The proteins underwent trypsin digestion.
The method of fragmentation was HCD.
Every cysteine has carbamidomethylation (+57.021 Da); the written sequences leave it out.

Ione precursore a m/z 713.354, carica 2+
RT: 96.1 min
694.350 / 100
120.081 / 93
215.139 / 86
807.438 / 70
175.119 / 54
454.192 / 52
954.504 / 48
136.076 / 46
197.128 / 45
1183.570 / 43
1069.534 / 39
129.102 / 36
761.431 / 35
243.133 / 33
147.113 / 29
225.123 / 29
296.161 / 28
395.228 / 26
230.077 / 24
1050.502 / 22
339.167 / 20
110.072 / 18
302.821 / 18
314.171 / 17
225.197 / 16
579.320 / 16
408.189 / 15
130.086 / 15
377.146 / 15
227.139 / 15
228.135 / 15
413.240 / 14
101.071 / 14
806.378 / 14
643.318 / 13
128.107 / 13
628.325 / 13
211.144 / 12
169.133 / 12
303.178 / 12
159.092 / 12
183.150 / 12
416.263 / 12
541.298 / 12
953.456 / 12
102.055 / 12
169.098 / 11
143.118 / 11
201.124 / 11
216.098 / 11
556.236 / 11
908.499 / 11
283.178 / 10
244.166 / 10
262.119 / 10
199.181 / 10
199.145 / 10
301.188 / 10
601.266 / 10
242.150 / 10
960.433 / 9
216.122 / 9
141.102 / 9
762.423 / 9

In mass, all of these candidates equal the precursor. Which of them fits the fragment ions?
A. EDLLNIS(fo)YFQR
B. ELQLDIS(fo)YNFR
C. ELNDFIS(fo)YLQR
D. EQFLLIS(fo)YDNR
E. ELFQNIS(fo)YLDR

Candidate C. Per candidate, the matched b and y ions number 2 for A, 3 for B, 10 for C, 1 for D and 3 for E.

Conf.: probable
Annotation:
101.071  imm. Q
102.055  a1
120.081  imm. F
136.076  imm. Y
175.119  y1
215.139  a2
225.123  b2-H2O
228.135  internal LN
230.077  internal ND
242.150  internal LQ
243.133  b2
303.178  y2
339.167  b3-H2O
377.146  internal NDF
416.263  y3
454.192  b4-H2O
579.320  y4
601.266  b5-H2O
694.350  y5
807.438  y6
954.504  y7
1069.534  y8
1183.570  y9